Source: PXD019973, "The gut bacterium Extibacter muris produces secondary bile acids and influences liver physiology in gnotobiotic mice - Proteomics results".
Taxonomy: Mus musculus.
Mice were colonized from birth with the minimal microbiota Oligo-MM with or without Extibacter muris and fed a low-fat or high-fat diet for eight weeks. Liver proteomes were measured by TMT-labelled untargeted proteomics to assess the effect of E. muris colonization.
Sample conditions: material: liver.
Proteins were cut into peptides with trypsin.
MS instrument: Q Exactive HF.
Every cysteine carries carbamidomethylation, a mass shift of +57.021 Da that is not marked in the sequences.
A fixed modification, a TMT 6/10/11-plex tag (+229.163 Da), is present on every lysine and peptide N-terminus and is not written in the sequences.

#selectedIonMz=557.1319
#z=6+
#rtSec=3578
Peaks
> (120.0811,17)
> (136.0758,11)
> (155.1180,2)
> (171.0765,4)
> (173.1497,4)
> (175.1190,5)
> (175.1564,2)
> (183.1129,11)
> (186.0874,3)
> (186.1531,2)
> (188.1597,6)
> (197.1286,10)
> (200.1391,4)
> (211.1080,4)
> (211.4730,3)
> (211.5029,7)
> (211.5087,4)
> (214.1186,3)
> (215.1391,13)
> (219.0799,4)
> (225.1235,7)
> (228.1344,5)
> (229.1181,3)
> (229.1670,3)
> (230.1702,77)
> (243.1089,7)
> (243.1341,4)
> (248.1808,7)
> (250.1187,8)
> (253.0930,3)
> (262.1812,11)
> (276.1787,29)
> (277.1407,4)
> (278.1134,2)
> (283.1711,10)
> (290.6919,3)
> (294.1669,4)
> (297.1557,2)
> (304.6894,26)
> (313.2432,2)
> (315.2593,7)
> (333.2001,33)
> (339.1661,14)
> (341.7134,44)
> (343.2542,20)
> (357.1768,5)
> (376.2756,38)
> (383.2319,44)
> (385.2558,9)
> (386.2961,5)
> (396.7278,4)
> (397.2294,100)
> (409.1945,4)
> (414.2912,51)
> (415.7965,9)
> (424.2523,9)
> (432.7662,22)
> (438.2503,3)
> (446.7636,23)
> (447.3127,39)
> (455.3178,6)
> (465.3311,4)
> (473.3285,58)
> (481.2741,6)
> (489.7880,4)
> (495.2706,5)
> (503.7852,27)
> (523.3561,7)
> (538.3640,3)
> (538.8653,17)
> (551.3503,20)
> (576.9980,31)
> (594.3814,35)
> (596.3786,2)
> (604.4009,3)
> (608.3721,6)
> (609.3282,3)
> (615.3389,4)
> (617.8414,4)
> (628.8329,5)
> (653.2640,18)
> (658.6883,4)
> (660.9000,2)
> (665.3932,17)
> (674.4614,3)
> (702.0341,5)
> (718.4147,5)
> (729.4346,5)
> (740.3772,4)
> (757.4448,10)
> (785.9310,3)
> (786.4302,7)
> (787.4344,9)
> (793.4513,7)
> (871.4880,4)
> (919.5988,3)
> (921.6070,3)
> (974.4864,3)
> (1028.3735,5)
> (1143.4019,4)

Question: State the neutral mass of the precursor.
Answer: The value is 3336.748 Da, the product of (m/z − 1.00728) and 6.

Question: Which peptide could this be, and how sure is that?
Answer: LAHGGQVNLDMEDHRDEDFVKPK
Chance of being right: 0.99

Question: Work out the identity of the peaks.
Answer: 120.0811 [F immonium]; 186.0874 [internal GQ]; 200.1391 [internal QV-CO]; 214.1186 [internal VN]; 228.1344 [internal QV]; 229.1181 [internal LD]; 230.1702 [intact tag]; 243.1089 [internal GGQ]; 253.0930 [internal DH]; 276.1787 [b3(2+)]; 294.1669 [internal HR]; 304.6894 [b4(2+)]; 315.2593 [a1]; 333.2001 [b5(2+)]; 343.2542 [b1]; 376.2756 [y1]; 386.2961 [a2]; 397.2294 [b6(2+)]; 409.1945 [internal DHR]; 414.2912 [b2]; 415.7965 [y3(2+)]; 438.2503 [b7-NH3(2+)]; 446.7636 [b7(2+)]; 455.3178 [y2-H2O]; 465.3311 [y4(2+)]; 473.3285 [y2]; 495.2706 [b8-NH3(2+)]; 503.7852 [b8(2+)]; 523.3561 [a3]; 538.8653 [y5(2+)]; 551.3503 [b3]; 576.9980 [y10(3+)]; 596.3786 [y6(2+)]; 604.4009 [internal FVK]; 608.3721 [b4]; 609.3282 [b10-NH3(2+)]; 615.3389 [y11(3+)]; 617.8414 [b10(2+)]; 660.9000 [y7(2+)]; 665.3932 [b5]; 702.0341 [y13(3+)]; 718.4147 [y8(2+)]; 740.3772 [y14(3+)]; 793.4513 [b6]

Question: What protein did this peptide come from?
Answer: NSFL1 cofactor p47 (Nsfl1c, Q9CZ44), residues 225 to 247.

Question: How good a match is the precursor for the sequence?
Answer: The theoretical value, m/z 557.1322, yields a relative error of -0.5 ppm.